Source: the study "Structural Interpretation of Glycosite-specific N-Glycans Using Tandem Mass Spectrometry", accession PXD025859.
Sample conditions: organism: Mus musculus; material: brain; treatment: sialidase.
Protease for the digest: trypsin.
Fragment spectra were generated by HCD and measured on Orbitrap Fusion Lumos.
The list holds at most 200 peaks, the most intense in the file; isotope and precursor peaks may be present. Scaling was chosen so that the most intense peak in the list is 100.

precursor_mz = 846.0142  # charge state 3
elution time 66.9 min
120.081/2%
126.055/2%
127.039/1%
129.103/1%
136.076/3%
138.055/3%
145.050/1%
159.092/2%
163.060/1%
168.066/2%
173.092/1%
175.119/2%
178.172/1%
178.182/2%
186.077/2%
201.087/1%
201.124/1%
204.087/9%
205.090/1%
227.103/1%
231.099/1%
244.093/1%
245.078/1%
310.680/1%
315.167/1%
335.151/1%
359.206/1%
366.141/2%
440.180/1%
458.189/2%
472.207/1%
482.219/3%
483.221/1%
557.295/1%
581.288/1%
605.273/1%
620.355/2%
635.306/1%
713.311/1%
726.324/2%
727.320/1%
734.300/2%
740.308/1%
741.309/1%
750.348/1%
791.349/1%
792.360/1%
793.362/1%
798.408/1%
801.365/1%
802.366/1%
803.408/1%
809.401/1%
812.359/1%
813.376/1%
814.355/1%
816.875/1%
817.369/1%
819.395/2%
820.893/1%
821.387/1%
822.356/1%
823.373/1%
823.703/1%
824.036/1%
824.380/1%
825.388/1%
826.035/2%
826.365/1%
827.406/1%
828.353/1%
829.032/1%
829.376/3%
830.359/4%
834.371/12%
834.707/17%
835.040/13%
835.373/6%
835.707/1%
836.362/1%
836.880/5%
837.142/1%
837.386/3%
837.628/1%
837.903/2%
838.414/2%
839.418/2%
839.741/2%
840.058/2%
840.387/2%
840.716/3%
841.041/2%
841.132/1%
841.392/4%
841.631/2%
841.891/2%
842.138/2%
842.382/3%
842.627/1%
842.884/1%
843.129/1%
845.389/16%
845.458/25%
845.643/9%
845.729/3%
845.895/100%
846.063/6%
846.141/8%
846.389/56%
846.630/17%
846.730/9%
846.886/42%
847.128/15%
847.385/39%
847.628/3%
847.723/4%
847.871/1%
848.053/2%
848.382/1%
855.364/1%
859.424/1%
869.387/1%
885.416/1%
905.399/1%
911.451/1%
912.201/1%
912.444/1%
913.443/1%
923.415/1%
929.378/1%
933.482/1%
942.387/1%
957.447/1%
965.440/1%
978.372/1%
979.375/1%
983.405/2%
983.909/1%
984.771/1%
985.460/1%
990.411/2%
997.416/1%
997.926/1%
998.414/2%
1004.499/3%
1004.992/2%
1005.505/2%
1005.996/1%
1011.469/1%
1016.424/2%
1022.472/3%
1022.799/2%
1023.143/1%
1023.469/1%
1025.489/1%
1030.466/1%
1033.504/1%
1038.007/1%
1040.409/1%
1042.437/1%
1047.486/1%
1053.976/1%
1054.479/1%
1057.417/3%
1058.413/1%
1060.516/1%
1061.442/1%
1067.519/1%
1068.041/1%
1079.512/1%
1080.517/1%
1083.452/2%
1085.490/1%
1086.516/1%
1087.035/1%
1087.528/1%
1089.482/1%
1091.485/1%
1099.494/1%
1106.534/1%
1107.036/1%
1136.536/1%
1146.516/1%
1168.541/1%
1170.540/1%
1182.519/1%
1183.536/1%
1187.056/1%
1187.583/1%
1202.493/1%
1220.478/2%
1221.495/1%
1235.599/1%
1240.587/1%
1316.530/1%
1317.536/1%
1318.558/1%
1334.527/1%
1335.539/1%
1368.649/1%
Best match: PEGSSPGTSESWNYDSNC[+57.0215]VFC[+57.0215]R [high, 99%]
Theoretical neutral mass: 2535.0067 Da
Error: +5.5 ppm
Intensity explained: 7%
Bond coverage: 16 of 21
Protein: Adenosine 5'-monophosphoramidase HINT3 (Hint3, Q9CPS6)
Position in protein: 14-35
Cleavage: one end was not made by the enzyme
Stretches of unproven order: P1-E2, G3-S4, P6-T8, S9-E10
Annotation:
- imm. F, 120.081
- imm. Y, 136.076
- imm. W, 159.092
- y1, 175.119
- b2, 227.103
- y2, 335.151
- b5-H2O, 440.180
- b5, 458.189
- int. PGTSE, 472.207
- y3, 482.219
- y3 isotope, 483.221
- y4, 581.288
- b8, 713.311
- y5, 741.309
- y6, 855.364
- b10, 929.378
- y7, 942.387
- b11-H2O, 998.414
- b11, 1016.424
- y8-NH3, 1040.409
- y8, 1057.417
- y8 isotope, 1058.413
- y18++, 1083.452
- b12, 1202.493
- y9, 1220.478
- b13, 1316.530
- b13 isotope, 1317.536
- y10, 1334.527
- y10 isotope, 1335.539